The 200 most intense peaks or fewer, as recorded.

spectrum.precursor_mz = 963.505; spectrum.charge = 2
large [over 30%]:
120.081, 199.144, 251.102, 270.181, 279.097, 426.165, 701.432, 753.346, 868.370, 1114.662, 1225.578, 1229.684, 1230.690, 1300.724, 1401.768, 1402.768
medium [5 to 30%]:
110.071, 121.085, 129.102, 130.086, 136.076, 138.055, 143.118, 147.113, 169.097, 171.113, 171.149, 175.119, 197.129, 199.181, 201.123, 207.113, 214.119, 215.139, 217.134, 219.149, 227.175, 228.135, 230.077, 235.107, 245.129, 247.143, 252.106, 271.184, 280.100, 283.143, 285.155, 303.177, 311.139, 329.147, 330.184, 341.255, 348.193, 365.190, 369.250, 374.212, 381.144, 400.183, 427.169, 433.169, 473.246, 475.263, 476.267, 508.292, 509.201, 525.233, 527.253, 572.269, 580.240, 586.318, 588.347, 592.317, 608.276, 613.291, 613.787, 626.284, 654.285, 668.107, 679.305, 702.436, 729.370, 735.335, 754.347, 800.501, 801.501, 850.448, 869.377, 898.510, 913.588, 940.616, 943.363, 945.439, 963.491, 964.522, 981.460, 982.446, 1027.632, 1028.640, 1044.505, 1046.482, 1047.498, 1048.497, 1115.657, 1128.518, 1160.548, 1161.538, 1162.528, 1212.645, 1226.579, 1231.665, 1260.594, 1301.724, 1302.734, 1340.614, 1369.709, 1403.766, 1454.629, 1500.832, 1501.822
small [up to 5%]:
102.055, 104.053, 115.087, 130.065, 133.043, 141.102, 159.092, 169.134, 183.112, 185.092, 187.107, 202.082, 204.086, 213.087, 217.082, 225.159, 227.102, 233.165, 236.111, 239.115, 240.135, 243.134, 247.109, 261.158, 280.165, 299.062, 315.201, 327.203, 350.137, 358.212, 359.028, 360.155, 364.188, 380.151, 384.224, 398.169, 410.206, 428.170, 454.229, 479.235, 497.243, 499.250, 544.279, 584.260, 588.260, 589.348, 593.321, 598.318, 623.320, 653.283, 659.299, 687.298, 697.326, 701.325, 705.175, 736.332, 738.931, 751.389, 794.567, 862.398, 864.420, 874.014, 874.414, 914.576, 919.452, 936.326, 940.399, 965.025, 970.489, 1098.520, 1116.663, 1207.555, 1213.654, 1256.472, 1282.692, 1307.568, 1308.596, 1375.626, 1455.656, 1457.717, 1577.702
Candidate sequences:
  DYFVTAN(deam)SNLVIITAGAR: 99%
PTMs: deamidation on N7
Molecular formula: C86H136N22O28
Monoisotopic mass: 1924.9894 Da
Bond coverage: 15 of 17
Protein match: L-lactate dehydrogenase A-like 6B (LDHAL6B, Q9BYZ2)
Position in protein: 131-148
Taxon: Homo sapiens
Precursor neutral mass: 1924.995 Da
Peak identities: 175.119 [y1] | 303.177 [y3] | 374.212 [y4] | 475.263 [y5] | 588.347 [y6] | 701.432 [y7] | 800.501 [y8] | 913.588 [y9] | 1027.632 [y10] | 1114.662 [y11] | 1229.684 [y12] | 1300.724 [y13] | 1401.768 [y14] | 1500.832 [y15] | 279.097 [b2] | 426.165 [b3] | 525.233 [b4] | 626.284 [b5] | 697.326 [b6] | 1225.578 [b11] | 1212.645 [y12-NH3] | 608.276 [b5-H2O] | 679.305 [b6-H2O] | 1207.555 [b11-H2O] | 251.102 [a2] | 398.169 [a3] | 497.243 [a4] | 183.112 [internal-VT-H2O] | 197.129 [internal-IT-H2O] | 199.181 [internal-II-CO] | 201.123 [internal-VT] | 202.082 [internal-SN] | 215.139 [internal-IT] | 219.149 [internal-FV-CO] | 227.175 [internal-II] | 228.135 [internal-NL] | 247.143 [internal-FV] | 283.143 [internal-YF-CO] | 311.139 [internal-YF] | 327.203 [internal-NLV] | 330.184 [internal-FVT-H2O] | 348.193 [internal-FVT] | 410.206 [internal-YFV] | 120.081 [immonium F] | 136.076 [immonium Y] | 121.085 [immonium F iso1] | 252.106 [a2 iso1] | 280.100 [b2 iso1] | 427.169 [b3 iso1] | 428.170 [b3 iso2] | 476.267 [y5 iso1] | 589.348 [y6 iso1] | 702.436 [y7 iso1] | 801.501 [y8 iso1] | 1028.640 [y10 iso1] | 1115.657 [y11 iso1] | 1116.663 [y11 iso2] | 1213.654 [y12-NH3 iso1] | 1226.579 [b11 iso1] | 1230.690 [y12 iso1] | 1301.724 [y13 iso1] | 1302.734 [y13 iso2] | 1402.768 [y14 iso1] | 1403.766 [y14 iso2]

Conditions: The biological source of the sample is Homo sapiens. The sample: material: ejaculated spermatozoa. Digested with trypsin. MS/MS fragmentation: HCD.